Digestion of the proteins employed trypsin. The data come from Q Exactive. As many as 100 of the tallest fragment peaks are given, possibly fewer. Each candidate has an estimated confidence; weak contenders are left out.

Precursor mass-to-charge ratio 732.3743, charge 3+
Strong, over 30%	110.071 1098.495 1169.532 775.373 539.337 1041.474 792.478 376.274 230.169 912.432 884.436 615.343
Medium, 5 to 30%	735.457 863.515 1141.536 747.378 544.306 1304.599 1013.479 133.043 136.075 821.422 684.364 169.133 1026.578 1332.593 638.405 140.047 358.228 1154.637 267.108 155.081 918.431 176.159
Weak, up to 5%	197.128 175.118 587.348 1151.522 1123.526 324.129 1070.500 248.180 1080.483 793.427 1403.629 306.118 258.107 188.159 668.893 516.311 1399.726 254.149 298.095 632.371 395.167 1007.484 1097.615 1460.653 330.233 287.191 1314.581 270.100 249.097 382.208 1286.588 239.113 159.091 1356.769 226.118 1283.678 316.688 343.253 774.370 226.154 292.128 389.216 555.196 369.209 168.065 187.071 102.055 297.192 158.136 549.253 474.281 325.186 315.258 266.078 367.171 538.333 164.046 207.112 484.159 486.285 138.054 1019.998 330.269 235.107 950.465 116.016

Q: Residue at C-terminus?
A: Residue: lysine (K).

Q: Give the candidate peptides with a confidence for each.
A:
- [TMT6plex]-GAWAC[Carbamidomethyl]HEGAYAGPVYK[TMT6plex] (confidence 99%)

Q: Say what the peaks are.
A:
110.071  Imm-H
1098.495  b8
1169.532  b9
775.373  b5
539.337  y2
1041.474  b7
792.478  y5
376.274  y1
230.169  tag ion
912.432  b6
884.436  a6
615.343  b4
735.457  y4
863.515  y6
1141.536  a9
747.378  a5
544.306  b3
1304.599  a10
1013.479  a7
133.043  Imm-C(cam)
136.075  Imm-Y
169.133  int. PV-28
1026.578  y7
1332.593  b10
638.405  y3
358.228  b2
1154.637  y9
267.108  int. HE
155.081  int. GP
197.128  int. PV
587.348  a4
1151.522  b9-18
324.129  int. HEG
1070.500  a8
1080.483  b8-18
1403.629  b11
306.118  int. HEG-18
258.107  int. EGA
516.311  a3
254.149  int. GPV
298.095  int. C[Carbamidomethyl]H
395.167  int. HEGA
1097.615  y8
1460.653  b12
330.233  a2
287.191  b1
1314.581  b10-18
270.100  int. C[Carbamidomethyl]H-28
249.097  int. HE-18
239.113  int. HE-28
159.091  Imm-W
226.118  int. AGP
1283.678  y10
292.128  int. GAY
187.071  int. EG
102.055  Imm-E
325.186  int. AGPV
207.112  int. AY-28
484.159  int. C[Carbamidomethyl]HEG
235.107  int. AY

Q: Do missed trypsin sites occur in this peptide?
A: Zero missed sites.

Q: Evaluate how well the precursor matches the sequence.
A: Calculated m/z 732.3751 implies an error of -1.1 ppm.